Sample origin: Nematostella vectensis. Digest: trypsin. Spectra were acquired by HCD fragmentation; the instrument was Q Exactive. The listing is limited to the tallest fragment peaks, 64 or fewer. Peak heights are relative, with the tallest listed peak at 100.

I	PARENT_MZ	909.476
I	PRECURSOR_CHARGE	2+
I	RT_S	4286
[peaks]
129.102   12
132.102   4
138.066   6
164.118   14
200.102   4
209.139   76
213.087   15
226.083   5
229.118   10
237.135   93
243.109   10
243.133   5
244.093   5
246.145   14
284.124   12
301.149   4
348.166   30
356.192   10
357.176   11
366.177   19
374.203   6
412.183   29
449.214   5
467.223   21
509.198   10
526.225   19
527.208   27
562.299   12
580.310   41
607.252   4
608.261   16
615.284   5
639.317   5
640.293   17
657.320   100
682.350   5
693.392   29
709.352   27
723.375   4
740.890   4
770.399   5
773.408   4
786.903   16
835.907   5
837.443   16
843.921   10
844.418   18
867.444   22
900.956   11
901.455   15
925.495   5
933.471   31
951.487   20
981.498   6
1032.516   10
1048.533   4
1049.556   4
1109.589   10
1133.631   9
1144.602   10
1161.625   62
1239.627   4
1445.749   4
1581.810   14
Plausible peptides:
1. HVETLEKNPLPDAQNI (confident)
Elemental formula: C79H128N22O27; Monoisotopic mass: 1816.9319 Da; Share of listed intensity explained: 80%; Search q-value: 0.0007; Protein: Thypedin (NEMVEDRAFT_v1g238389, A7RHW3); Position in protein: 99-114; Protein's organism: Nematostella vectensis; Order not shown by the fragments: H1-V2, P11-A13
Peak annotations: 132.102 (y1); 200.102 (int. AQ); 209.139 (a2); 213.087 (int. PD); 229.118 (y2-17); 237.135 (b2); 243.109 (int. QN); 243.133 (int. LE); 246.145 (y2); 284.124 (int. PDA); 348.166 (b3-18); 356.192 (y3-18); 357.176 (y3-17); 366.177 (b3); 374.203 (y3); 412.183 (int. PDAQ); 449.214 (b4-18); 467.223 (b4); 526.225 (int. PDAQN); 562.299 (b5-18); 580.310 (b5); 639.317 (y6-18); 640.293 (y6-17); 657.320 (y6); 709.352 (b6); 770.399 (y7); 786.903 (b14^2); 837.443 (b7); 843.921 (b15^2); 844.418 (b15^2 M+1); 900.956 (prec-17^2); 901.455 (prec-17^2 M+1); 933.471 (b8-18); 951.487 (b8); 981.498 (y9); 1048.533 (b9); 1109.589 (y10); 1133.631 (a10); 1144.602 (b10-17); 1161.625 (b10); 1581.810 (y14)